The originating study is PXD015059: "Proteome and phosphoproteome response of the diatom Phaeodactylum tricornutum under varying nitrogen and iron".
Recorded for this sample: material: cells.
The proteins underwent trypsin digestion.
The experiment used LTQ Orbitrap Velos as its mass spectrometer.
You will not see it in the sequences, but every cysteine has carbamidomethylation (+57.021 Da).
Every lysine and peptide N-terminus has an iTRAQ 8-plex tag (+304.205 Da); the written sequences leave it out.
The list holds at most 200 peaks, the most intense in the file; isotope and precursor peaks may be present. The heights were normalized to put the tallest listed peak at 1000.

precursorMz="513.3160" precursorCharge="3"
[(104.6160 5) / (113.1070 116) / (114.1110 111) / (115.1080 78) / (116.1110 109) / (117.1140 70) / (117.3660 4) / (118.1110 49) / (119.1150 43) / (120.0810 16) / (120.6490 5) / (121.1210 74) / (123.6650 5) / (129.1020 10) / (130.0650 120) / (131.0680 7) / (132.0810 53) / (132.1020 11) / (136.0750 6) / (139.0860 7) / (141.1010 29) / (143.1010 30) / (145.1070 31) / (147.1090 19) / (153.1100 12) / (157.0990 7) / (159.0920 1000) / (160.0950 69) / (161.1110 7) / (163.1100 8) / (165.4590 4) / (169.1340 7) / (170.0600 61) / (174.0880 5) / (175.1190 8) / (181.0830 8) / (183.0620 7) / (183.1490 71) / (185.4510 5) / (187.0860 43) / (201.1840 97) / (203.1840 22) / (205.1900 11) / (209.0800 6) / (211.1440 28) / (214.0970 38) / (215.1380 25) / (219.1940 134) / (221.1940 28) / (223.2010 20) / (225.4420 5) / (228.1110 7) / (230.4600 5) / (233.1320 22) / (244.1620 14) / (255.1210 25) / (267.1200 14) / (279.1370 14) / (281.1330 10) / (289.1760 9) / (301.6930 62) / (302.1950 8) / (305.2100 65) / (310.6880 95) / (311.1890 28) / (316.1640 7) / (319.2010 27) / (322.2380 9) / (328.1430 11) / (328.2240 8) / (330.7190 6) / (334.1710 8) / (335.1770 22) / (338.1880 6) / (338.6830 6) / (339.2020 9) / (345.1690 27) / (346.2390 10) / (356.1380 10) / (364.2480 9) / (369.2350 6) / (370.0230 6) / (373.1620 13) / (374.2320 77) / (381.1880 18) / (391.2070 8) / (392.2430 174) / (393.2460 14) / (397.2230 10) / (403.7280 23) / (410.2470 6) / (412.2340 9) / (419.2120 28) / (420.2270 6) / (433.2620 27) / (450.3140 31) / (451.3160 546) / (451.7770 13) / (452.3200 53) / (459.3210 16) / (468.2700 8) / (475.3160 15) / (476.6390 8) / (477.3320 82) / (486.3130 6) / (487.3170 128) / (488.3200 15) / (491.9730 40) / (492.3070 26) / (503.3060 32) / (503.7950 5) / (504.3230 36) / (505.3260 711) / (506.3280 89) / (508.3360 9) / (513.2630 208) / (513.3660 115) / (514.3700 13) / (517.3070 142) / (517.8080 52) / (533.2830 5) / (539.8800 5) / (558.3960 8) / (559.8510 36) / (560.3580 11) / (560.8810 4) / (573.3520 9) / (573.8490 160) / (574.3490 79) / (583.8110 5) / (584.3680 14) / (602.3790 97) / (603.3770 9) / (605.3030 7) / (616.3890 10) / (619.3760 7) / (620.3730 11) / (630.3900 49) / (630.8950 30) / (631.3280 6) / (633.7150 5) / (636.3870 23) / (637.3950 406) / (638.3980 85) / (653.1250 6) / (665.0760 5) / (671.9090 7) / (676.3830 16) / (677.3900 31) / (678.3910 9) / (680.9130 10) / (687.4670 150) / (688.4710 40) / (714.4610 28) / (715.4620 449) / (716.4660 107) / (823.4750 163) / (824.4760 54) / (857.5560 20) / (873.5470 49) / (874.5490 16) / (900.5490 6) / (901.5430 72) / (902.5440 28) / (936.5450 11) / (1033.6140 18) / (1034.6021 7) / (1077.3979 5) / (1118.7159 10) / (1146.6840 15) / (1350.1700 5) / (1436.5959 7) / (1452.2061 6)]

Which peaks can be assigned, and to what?
451.3160 = y1 +K, 637.3950 = y2 +W, 319.2010 = y2++, 823.4750 = y3 +W, 1033.6140 = y5 +PI, 517.3070 = y5++, 1146.6840 = y6 +L, 573.8490 = y6++, 392.2430 = b1 +S, 505.3260 = b2 +L, 602.3790 = b3 +P, 715.4620 = b4 +I, 901.5430 = b5 +W, 620.3730 = y2-NH3, 310.6880 = y2-NH3++, 403.7280 = y3-NH3++, 487.3170 = b2-H2O, 584.3680 = b3-H2O, 364.2480 = a1, 477.3320 = a2, 687.4670 = a4, 873.5470 = a5, 183.1490 = int(LP-CO), 211.1440 = int(LP), 345.1690 = int(WW-CO), 373.1620 = int(WW), 397.2230 = int(PIW), 159.0920 = imm(W), 305.2100 = whole tag, 113.1070 = tag reporter, 114.1110 = tag reporter, 115.1080 = tag reporter, 116.1110 = tag reporter, 117.1140 = tag reporter, 118.1110 = tag reporter, 119.1150 = tag reporter, 121.1210 = tag reporter, 160.0950 = imm(W) isotope, 311.1890 = y2-NH3++ isotope, 393.2460 = b1 isotope, 452.3200 = y1 isotope, 488.3200 = b2-H2O isotope, 506.3280 = b2 isotope, 517.8080 = y5++ isotope, 574.3490 = y6++ isotope, 603.3770 = b3 isotope, 638.3980 = y2 isotope, 688.4710 = a4 isotope, 716.4660 = b4 isotope, 824.4760 = y3 isotope, 874.5490 = a5 isotope, 902.5440 = b5 isotope

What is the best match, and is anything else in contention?
SLPIWWK (prob. 0.99)